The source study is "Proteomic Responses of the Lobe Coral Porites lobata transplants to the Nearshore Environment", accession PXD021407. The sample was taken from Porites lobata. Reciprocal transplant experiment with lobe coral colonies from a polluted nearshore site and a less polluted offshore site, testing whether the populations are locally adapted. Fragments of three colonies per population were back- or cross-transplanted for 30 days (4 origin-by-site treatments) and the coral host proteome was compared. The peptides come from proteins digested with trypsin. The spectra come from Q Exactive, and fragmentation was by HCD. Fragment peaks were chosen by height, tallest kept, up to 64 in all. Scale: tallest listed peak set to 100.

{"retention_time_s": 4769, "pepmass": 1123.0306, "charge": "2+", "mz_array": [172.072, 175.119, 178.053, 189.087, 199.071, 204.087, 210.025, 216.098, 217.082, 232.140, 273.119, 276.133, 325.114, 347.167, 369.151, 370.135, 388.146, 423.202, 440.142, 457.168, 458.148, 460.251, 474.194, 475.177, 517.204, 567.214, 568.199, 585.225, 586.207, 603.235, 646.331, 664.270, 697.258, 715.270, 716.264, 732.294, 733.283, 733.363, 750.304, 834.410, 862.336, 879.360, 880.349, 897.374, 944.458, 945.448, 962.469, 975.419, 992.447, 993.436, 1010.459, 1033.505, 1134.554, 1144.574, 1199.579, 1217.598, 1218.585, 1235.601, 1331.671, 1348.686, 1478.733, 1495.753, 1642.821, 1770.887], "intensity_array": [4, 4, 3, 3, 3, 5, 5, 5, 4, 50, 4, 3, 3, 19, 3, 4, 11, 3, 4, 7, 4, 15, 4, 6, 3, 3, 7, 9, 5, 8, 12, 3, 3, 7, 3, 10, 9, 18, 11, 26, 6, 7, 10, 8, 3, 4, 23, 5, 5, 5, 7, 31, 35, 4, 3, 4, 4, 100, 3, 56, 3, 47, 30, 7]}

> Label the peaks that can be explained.
175.119 -> y1, 232.140 -> y2, 347.167 -> y3, 460.251 -> y4, 646.331 -> y5, 733.363 -> y6, 834.410 -> y7, 962.469 -> y8, 1033.505 -> y9, 1134.554 -> y10, 1235.601 -> y11, 1348.686 -> y12, 1495.753 -> y13, 1642.821 -> y14, 1770.887 -> y15, 217.082 -> b2, 388.146 -> b4, 475.177 -> b5, 603.235 -> b6, 750.304 -> b7, 897.374 -> b8, 1010.459 -> b9, 944.458 -> y8-H2O, 945.448 -> y8-NH3, 1217.598 -> y11-H2O, 1218.585 -> y11-NH3, 1478.733 -> y13-NH3, 199.071 -> b2-H2O, 370.135 -> b4-H2O, 457.168 -> b5-H2O, 458.148 -> b5-NH3, 585.225 -> b6-H2O, 586.207 -> b6-NH3, 732.294 -> b7-H2O, 733.283 -> b7-NH3, 879.360 -> b8-H2O, 880.349 -> b8-NH3, 992.447 -> b9-H2O, 993.436 -> b9-NH3, 189.087 -> a2, 172.072 -> int(NG), 216.098 -> int(TN), 273.119 -> int(TNG), 276.133 -> int(QF), 423.202 -> int(QFF)

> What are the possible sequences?
DTNGSQFFITTAQTSWLDGR - secure